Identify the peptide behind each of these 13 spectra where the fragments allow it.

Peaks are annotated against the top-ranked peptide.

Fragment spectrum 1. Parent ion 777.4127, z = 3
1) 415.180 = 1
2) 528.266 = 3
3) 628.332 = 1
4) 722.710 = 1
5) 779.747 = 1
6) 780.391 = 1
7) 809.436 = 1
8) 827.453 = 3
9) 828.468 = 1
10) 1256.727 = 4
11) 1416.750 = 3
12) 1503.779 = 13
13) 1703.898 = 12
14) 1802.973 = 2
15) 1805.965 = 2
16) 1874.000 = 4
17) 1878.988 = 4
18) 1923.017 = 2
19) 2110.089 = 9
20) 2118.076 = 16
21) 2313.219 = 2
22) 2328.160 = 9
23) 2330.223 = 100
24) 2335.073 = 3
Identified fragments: 415.180 internal-VDEA, 528.266 b(5), 809.436 b(7)-H2O, 827.453 b(7), 1256.727 y(11), 1416.750 y(12), 1503.779 y(13), 1703.898 y(14), 1802.973 y(15), 1874.000 y(16), 2118.076 y(18), 2330.223 precursor
ID: IVDEAVK(lac)SC(cam)PTVQHVLVAHR, 40%

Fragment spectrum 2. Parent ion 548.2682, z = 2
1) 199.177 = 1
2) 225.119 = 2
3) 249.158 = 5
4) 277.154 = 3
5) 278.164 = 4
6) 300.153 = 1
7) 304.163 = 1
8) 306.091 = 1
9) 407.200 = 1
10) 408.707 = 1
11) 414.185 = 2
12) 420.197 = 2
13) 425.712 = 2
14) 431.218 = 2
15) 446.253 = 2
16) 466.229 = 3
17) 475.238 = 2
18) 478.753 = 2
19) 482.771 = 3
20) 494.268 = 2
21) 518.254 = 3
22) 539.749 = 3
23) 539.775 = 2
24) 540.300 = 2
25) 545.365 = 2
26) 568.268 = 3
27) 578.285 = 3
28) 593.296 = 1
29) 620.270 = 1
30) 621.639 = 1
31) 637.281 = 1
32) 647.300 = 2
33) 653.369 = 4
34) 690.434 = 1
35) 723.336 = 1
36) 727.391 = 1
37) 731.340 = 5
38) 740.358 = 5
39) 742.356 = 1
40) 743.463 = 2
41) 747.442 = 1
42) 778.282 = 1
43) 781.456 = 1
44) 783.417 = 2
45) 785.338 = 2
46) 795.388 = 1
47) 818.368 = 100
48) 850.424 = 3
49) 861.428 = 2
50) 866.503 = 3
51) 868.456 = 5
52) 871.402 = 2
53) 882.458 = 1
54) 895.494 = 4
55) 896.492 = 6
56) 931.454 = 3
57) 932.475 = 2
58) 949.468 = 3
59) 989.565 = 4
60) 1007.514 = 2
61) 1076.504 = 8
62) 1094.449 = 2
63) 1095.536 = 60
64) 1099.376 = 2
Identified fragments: 304.163 y(2), 431.218 y(6)++, 466.229 y(7)-NH3++, 518.254 y(4), 539.749 precursor-NH3++, 578.285 b(4), 647.300 y(5), 861.428 y(6), 1095.536 precursor
ID: FSK(hib)EVDER, 40%

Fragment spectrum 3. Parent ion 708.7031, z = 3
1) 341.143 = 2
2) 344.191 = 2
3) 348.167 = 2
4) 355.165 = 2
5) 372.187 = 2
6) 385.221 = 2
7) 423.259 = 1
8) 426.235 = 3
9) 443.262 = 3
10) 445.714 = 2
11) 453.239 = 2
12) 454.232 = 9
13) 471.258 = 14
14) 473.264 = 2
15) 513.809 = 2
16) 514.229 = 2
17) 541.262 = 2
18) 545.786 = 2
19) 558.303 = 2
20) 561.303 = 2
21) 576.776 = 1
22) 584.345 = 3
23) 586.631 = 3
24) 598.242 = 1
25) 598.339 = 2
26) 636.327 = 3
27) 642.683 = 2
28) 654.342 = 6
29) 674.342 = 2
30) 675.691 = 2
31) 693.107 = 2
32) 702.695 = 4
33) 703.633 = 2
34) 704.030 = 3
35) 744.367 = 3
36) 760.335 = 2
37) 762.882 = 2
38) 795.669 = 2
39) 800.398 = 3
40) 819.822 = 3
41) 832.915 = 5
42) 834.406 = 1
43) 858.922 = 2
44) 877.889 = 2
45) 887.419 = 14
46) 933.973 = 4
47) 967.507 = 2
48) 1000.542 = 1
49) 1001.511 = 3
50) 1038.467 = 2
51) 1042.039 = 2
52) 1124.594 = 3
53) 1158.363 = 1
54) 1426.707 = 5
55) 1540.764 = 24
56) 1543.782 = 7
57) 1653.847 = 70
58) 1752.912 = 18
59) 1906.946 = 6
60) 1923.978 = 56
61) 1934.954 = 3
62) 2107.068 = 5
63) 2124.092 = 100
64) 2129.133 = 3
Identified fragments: 344.191 a(4), 355.165 b(4)-NH3, 372.187 b(4), 443.262 a(5), 453.239 b(5)-H2O, 454.232 b(5)-NH3, 471.258 b(5), 584.345 b(6), 702.695 precursor-H2O+++, 800.398 y(7), 887.419 y(8), 933.973 y(17)++, 1124.594 b(11), 1426.707 y(13), 1540.764 y(14), 1653.847 y(15), 1752.912 y(16), 1906.946 y(18)-NH3, 1923.978 y(18), 2124.092 precursor
ID: SLGNVINPDTIISGGK(lac)DHSK, 35%

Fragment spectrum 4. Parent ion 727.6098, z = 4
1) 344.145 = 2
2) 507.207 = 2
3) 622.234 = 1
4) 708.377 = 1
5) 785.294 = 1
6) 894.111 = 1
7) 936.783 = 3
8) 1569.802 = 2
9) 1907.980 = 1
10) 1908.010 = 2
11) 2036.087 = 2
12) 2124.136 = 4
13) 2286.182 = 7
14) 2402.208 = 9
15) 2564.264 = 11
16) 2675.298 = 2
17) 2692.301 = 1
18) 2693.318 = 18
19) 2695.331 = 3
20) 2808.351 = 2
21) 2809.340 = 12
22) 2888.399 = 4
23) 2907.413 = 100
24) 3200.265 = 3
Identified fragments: 344.145 b(3), 507.207 b(4), 622.234 b(5), 708.377 y(17)+++, 785.294 b(6), 936.783 y(22)+++, 1569.802 y(12), 1907.980 y(15), 2036.087 y(16), 2286.182 y(18), 2564.264 y(20), 2675.298 y(21)-H2O, 2693.318 y(21), 2808.351 y(22), 2907.413 precursor
ID: VDEYDYSKPIQGQQKK(lac)PFGEHWR, 20%; VDEYDYSKPIQGQQK(lac)KPFGEHWR, 15%
The site of the modification is ambiguous.

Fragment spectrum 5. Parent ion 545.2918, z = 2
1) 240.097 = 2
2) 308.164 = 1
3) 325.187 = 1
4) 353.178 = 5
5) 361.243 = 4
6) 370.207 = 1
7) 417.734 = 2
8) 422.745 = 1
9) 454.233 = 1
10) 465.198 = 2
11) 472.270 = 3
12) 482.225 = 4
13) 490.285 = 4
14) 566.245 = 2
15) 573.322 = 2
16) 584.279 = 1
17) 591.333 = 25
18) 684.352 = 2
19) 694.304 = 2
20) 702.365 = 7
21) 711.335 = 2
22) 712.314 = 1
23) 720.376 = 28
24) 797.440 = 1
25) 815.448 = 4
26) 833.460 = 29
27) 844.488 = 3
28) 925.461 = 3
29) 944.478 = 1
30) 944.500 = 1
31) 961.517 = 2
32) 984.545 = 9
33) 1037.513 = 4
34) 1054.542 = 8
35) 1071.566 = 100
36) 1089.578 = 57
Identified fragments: 240.097 b(2)-NH3, 353.178 b(3)-NH3, 361.243 y(2), 370.207 b(3), 472.270 y(3)-H2O, 482.225 b(4)-NH3, 490.285 y(3), 573.322 y(4)-H2O, 591.333 y(4), 702.365 y(5)-H2O, 711.335 b(6)-H2O, 712.314 b(6)-NH3, 720.376 y(5), 815.448 y(6)-H2O, 833.460 y(6), 925.461 b(7)-H2O, 961.517 y(7), 1089.578 precursor
ID: QQLETEK(hib)K, 90%
Molecular formula: C46H80N12O18

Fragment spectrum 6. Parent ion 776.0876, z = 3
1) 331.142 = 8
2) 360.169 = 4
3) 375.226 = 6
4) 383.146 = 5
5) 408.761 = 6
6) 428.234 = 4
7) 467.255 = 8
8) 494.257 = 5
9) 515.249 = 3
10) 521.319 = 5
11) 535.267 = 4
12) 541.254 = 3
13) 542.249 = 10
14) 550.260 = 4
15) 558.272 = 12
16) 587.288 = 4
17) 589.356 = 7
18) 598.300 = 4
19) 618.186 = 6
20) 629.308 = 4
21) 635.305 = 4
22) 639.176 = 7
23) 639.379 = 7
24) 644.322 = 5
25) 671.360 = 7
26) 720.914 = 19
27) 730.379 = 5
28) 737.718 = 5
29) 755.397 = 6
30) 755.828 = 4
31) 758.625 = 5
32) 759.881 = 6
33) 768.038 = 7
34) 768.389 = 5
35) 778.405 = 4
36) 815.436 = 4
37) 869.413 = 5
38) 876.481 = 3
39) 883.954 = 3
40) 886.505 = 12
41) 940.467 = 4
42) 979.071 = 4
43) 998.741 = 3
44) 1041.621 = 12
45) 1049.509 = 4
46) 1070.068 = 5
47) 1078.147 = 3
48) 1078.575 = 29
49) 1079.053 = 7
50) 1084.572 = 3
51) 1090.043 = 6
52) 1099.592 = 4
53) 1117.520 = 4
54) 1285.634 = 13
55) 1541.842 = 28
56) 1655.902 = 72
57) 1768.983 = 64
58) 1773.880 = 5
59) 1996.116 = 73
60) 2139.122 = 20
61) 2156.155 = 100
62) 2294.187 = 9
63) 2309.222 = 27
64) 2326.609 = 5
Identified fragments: 331.142 b(3), 375.226 y(3), 521.319 y(8)++, 541.254 b(5)-NH3, 558.272 b(5), 589.356 y(4), 639.379 y(10)++, 671.360 b(6), 720.914 y(11)++, 869.413 b(8)-NH3, 876.481 y(14)-NH3++, 1041.621 y(8), 1049.509 b(9), 1070.068 y(17)-NH3++, 1078.575 y(17)++, 1285.634 b(11), 1541.842 y(12), 1655.902 y(13), 1768.983 y(14), 1996.116 y(16), 2139.122 y(17)-NH3, 2156.155 y(17)
ID: GIC(cam)NLLNTYHVPELIK(hib)DIK, 90%
Molecular formula: C105H172N26O31S

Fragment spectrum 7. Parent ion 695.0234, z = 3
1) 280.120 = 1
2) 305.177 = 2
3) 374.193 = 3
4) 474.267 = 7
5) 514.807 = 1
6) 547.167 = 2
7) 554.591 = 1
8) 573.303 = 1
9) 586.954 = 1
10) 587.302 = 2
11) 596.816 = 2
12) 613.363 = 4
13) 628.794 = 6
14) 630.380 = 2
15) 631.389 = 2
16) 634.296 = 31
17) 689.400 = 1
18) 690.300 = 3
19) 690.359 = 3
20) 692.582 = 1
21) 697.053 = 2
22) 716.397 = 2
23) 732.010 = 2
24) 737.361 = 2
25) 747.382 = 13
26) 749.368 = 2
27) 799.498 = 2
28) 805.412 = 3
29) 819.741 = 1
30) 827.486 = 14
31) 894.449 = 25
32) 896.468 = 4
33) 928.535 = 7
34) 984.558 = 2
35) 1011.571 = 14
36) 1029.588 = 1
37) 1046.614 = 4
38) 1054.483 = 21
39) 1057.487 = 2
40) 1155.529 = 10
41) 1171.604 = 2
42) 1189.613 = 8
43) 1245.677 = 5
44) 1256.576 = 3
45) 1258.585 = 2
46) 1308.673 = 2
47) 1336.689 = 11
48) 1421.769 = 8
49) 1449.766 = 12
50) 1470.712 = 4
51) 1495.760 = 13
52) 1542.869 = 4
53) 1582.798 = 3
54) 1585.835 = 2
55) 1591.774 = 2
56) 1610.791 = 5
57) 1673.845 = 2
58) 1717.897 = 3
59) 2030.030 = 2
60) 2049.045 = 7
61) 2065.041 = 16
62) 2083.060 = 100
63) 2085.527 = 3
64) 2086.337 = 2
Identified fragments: 374.193 y(6)++, 474.267 y(4), 613.363 b(5), 628.794 y(10)++, 634.296 y(5), 747.382 y(6), 805.412 b(12)++, 827.486 b(6), 894.449 y(7), 928.535 b(7), 1011.571 b(8)-H2O, 1029.588 b(8), 1054.483 y(8), 1155.529 y(9), 1171.604 b(9)-H2O, 1189.613 b(9), 1256.576 y(10), 1336.689 b(10), 1421.769 a(11), 1449.766 b(11), 1470.712 y(11), 1591.774 b(12)-H2O, 2083.060 precursor
ID: KEEILK(hib)TTC(cam)FIC(cam)GLER, 90%
Molecular formula: C90H151N23O29S2

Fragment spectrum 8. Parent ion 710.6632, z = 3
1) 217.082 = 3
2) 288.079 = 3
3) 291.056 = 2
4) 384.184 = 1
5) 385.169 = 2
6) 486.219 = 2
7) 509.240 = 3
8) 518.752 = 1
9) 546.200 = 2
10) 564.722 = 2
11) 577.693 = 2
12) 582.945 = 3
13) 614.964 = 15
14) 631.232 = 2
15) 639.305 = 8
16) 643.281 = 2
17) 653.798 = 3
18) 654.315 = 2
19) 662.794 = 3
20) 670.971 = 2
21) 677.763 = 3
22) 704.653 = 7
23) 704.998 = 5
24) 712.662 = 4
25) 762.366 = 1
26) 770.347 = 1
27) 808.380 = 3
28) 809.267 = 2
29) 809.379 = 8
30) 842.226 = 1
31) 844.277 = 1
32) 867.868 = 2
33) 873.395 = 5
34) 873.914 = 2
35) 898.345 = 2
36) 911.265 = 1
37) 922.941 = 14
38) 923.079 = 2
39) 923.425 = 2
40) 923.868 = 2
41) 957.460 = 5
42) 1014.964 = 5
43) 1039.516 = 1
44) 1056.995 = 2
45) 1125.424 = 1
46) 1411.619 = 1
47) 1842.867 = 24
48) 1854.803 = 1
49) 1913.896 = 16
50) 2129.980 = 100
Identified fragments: 217.082 b(2), 385.169 b(4), 653.798 y(10)++, 704.653 precursor-H2O+++, 704.998 precursor-NH3+++, 809.379 y(13)++, 873.395 y(14)++, 957.460 y(16)++, 1014.964 y(17)++, 1411.619 b(12), 1842.867 y(15), 1854.803 b(16), 1913.896 y(16), 2129.980 precursor
ID: TDAPQPDVK(hib)DEEGKEEEK, 20%; TDAPQPDVKDEEGKEEEK(hib), 10%; TDAPQPDVKDEEGK(hib)EEEK, 5%
The site of the modification is ambiguous.

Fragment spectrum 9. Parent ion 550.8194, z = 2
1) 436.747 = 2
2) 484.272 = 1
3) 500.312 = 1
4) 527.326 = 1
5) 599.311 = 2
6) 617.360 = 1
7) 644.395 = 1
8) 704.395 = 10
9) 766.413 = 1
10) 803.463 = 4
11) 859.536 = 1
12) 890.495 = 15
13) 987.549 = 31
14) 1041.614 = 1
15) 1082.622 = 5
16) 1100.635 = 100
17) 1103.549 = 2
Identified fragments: 436.747 y(7)-H2O++, 484.272 b(5), 599.311 b(6), 617.360 y(4), 704.395 y(5), 803.463 y(6), 890.495 y(7), 987.549 y(8), 1100.635 precursor
ID: IPSVSDLK(hib)R, 90%
Molecular formula: C48H85N13O16

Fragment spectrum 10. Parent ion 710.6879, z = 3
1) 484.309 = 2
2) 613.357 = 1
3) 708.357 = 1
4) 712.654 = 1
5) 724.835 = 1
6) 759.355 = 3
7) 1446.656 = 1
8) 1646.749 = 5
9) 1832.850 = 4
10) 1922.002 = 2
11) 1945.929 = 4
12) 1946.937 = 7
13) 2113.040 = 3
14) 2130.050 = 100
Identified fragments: 484.309 b(4), 613.357 b(5), 759.355 y(13)++, 1446.656 y(12), 1646.749 y(14), 1832.850 y(15), 1945.929 y(16), 1946.937 y(16) 13C, 2130.050 precursor
ID: ALLK(cm)EASTIHQC(cam)VETESR, 40%

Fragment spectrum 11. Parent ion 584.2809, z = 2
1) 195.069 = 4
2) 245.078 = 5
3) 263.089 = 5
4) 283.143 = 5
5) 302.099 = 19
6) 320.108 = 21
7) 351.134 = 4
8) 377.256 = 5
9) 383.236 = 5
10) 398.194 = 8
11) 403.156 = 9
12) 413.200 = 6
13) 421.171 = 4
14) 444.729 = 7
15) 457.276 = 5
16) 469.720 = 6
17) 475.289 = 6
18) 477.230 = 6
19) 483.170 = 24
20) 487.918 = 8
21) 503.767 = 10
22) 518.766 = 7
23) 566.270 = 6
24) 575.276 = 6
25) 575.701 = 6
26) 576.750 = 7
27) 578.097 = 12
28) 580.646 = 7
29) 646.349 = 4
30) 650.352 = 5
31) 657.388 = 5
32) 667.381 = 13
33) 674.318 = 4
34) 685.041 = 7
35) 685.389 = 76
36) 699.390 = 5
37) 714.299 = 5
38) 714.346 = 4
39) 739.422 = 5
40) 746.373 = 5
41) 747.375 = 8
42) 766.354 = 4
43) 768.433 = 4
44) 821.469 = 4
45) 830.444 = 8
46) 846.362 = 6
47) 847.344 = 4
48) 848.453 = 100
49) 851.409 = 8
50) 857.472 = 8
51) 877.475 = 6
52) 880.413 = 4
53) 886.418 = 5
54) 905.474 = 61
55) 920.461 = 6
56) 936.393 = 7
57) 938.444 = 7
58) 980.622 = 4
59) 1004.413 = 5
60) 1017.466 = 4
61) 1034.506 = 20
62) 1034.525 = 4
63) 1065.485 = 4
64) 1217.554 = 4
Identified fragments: 245.078 y(2)-H2O, 263.089 y(2), 302.099 y(3)-H2O, 320.108 y(3), 444.729 b(7)-NH3++, 457.276 b(3), 483.170 y(4), 575.276 precursor-H2O++, 657.388 a(5), 667.381 b(5)-H2O, 685.389 b(5), 830.444 b(6)-H2O, 848.453 b(6), 877.475 a(7), 905.474 b(7), 936.393 y(8)-NH3, 1034.506 b(8)
ID: K(hib)KNDIYGED, 60%; KK(hib)NDIYGED, 30%
The site of the modification is ambiguous.

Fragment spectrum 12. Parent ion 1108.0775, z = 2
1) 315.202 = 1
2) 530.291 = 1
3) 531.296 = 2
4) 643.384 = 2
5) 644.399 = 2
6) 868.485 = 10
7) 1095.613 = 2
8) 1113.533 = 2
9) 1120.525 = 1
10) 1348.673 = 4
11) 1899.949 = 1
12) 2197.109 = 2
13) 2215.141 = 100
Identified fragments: 315.202 y(3), 530.291 y(5), 868.485 y(8), 1095.613 y(11), 1120.525 b(9), 1899.949 y(17), 2215.141 precursor
ID: TTLLK(hib)MADC(cam)GGLPQISQPAK, 40%

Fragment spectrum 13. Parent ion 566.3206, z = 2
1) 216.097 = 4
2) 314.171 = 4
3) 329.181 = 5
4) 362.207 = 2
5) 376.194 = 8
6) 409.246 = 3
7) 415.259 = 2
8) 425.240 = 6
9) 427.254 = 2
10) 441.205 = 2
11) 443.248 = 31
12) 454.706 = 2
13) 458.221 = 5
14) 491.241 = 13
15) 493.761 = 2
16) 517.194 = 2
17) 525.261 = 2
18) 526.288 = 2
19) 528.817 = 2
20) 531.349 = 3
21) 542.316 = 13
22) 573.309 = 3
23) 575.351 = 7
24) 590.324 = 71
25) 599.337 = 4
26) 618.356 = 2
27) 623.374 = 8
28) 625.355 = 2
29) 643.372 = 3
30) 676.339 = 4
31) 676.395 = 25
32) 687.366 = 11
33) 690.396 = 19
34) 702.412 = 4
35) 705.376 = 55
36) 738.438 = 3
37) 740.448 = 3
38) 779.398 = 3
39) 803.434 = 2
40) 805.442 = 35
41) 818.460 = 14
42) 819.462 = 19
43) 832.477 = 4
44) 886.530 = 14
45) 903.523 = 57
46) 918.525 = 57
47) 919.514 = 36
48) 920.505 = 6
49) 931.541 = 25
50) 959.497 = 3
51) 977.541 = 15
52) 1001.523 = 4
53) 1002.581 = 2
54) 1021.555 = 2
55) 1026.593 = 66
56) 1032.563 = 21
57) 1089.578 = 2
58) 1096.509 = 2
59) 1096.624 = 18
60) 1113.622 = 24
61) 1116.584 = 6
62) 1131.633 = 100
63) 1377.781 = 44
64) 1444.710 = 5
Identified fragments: 376.194 y(3), 415.259 a(3), 425.240 b(3)-H2O, 443.248 b(3), 542.316 b(4), 590.324 y(5), 625.355 b(5)-H2O, 643.372 b(5), 738.438 b(6)-H2O, 903.523 y(7), 1032.563 y(8), 1131.633 precursor
ID: VEK(hib)VTISNR, 90%
Molecular formula: C48H86N14O17

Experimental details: The material is from Mus musculus. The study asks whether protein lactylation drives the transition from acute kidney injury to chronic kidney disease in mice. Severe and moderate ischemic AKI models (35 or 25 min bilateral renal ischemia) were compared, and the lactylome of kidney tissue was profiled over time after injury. Enzyme used for proteolysis: trypsin. Analysis was carried out on timsTOF Pro. Multiply charged fragments may be listed at their singly charged m/z, since the data were charge-deconvoluted.